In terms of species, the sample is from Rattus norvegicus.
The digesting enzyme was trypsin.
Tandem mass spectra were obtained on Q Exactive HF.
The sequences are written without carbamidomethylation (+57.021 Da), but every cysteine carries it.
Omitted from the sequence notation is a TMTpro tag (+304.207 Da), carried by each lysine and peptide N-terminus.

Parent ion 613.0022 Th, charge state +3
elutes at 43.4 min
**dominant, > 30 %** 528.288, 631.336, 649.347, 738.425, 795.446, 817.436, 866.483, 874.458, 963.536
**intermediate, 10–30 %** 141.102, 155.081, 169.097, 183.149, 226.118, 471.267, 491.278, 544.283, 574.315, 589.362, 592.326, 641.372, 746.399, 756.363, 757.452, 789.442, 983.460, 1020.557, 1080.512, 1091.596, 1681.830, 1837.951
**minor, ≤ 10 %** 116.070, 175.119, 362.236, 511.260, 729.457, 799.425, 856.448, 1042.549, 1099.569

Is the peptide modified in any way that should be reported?
No.

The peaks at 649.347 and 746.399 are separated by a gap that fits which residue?
Observed 97.052, residue mass 97.053, matched to proline (P).

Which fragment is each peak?
int PA-CO at 141.102 | int GP at 155.081 | int PA at 169.097 | y(1) at 175.119 | int GPA at 226.118 | b(1) at 362.236 | y(5) at 471.267 | b(2) at 491.278 | y(6)-NH3 at 511.260 | y(6) at 528.288 | b(3)-H2O at 574.315 | b(3) at 592.326 | b(4)-H2O at 631.336 | y(7) at 641.372 | b(4) at 649.347 | y(8) at 738.425 | b(5) at 746.399 | a(6) at 789.442 | y(9) at 795.446 | b(6)-H2O at 799.425 | b(6) at 817.436 | b(7)-H2O at 856.448 | y(10) at 866.483 | b(7) at 874.458 | y(11) at 963.536 | y(12) at 1020.557 | b(9) at 1042.549 | y(13) at 1091.596 | b(10) at 1099.569

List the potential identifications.
GETGPAGPAGPIGPAGAR (prob. 99%)

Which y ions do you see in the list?
y1, y5, y6, y7, y8, y9, y10, y11, y12 and y13.

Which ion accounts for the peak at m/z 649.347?
m/z 649.347 is assigned as b(4), that is, the first 4 residues (GETG), charge 1+.